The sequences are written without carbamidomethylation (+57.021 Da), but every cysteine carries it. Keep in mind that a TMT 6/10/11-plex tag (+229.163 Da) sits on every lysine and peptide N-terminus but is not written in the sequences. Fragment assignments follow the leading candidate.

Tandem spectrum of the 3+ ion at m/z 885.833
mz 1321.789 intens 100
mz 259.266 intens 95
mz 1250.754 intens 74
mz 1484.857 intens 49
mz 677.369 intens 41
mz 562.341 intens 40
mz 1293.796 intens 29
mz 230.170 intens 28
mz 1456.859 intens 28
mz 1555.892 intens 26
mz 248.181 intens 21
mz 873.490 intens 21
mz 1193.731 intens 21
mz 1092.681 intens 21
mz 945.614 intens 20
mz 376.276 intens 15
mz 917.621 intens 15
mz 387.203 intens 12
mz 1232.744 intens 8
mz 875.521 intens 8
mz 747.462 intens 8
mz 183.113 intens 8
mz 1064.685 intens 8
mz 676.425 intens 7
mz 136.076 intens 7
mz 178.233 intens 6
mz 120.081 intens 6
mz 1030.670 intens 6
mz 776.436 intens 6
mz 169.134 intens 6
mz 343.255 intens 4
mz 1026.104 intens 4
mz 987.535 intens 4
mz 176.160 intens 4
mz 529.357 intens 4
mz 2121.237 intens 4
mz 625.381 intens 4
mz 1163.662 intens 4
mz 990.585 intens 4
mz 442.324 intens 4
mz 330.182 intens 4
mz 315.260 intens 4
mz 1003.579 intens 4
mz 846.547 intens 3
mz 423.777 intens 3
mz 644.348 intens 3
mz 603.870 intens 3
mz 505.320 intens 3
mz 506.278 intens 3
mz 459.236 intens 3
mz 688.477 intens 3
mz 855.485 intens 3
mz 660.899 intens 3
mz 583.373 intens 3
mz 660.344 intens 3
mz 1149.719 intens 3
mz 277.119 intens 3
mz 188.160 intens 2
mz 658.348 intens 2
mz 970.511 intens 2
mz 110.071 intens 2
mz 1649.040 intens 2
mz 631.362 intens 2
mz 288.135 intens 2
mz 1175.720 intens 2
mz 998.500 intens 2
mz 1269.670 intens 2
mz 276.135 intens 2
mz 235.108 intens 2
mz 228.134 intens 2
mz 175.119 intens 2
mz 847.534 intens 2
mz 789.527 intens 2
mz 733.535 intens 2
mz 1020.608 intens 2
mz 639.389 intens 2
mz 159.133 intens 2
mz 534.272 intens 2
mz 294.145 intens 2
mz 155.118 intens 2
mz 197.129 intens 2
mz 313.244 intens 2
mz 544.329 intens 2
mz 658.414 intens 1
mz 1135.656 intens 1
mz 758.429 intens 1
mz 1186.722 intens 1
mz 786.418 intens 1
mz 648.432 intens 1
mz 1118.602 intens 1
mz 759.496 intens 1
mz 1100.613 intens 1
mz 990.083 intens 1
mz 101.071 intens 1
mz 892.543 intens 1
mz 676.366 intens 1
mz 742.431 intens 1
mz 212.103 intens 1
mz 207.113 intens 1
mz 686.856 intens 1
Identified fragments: 376.276 (y1), 505.320 (y2), 562.341 (y3), 677.369 (y4), 776.436 (y5), 873.490 (y6), 987.535 (y7), 1100.613 (y8), 688.477 (b2), 789.527 (b3), 846.547 (b4), 423.777 (b4^2+), 945.614 (b5), 1092.681 (b6), 1193.731 (b7), 1250.754 (b8), 1321.789 (b9), 1484.857 (b10), 1555.892 (b11), 990.083 (b15^2+), 544.329 (y3-H2O), 660.344 (y4-NH3), 330.182 (y4-H2O^2+), 758.429 (y5-H2O), 855.485 (y6-H2O), 970.511 (y7-NH3), 1175.720 (b7-H2O), 1232.744 (b8-H2O), 917.621 (a5), 1064.685 (a6), 1293.796 (a9), 1456.859 (a10), 169.134 (PV-CO internal), 197.129 (PV internal), 207.113 (AY-CO internal), 212.103 (NP internal), 228.134 (IN internal), 235.108 (AY internal), 120.081 (Imm-F), 136.076 (Imm-Y), 230.170 (tag ion)
Rank 1: TKTGVFTGAYAINPVN[+0.9840]GEK
Confidence in the match: almost certain
Could also be: -
Chemical formula: C112[13C]12H198N25[15N]3O35; Share of listed intensity explained: 68%; Source protein: Leucine--tRNA ligase (leuS, P36430); Position in protein: 299-317; Organism: Bacillus subtilis; Measured neutral mass: 2654.477 Da; Order not shown by the fragments: T1-K2

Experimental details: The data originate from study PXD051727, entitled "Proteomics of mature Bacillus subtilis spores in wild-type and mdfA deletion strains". Sample: Bacillus subtilis PY79. The sample: strain: PY79; material: mature spores; extract: high pH reversed-phase peptide fraction; fraction: 6. The protease used was trypsin. Note that the instrument was Orbitrap Fusion.